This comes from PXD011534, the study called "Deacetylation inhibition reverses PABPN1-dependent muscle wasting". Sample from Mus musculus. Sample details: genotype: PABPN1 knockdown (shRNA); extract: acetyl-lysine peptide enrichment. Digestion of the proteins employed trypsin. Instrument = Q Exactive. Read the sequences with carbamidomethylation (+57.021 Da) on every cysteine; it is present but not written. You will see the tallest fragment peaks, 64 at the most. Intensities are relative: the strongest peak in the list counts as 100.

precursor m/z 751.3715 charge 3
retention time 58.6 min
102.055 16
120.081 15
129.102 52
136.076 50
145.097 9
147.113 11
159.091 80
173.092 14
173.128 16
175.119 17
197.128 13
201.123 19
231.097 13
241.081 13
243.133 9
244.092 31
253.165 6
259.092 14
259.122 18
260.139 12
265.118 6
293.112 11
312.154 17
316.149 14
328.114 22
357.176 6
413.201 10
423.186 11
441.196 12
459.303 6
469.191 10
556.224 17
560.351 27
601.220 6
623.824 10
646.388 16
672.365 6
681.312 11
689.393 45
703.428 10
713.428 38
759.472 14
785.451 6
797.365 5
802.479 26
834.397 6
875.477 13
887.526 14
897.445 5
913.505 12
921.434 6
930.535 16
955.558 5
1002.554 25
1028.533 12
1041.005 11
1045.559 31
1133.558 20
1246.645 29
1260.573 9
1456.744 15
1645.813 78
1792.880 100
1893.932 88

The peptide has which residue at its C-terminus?
K = lysine.

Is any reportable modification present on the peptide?
Yes, the following: acetylation on K17.

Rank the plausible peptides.
ATWTFGDQVLEEGDRVK[Acetyl]MK (0.99)

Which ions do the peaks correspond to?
{"147.113": "y1", "703.428": "y5", "875.477": "y7", "1133.558": "y9", "1246.645": "y10", "623.824": "y10^2", "1645.813": "y14", "1792.880": "y15", "1893.932": "y16", "173.092": "b2", "129.102": "y1-H2O", "1456.744": "y12-NH3", "145.097": "a2", "102.055": "imm. E", "120.081": "imm. F", "159.091": "imm. W"}

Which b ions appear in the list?
b2.

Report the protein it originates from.
Titin (Ttn, A2ASS6), residues 15215 to 15233.

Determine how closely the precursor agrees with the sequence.
The m/z calculates to 751.3720, so the error is -0.7 ppm.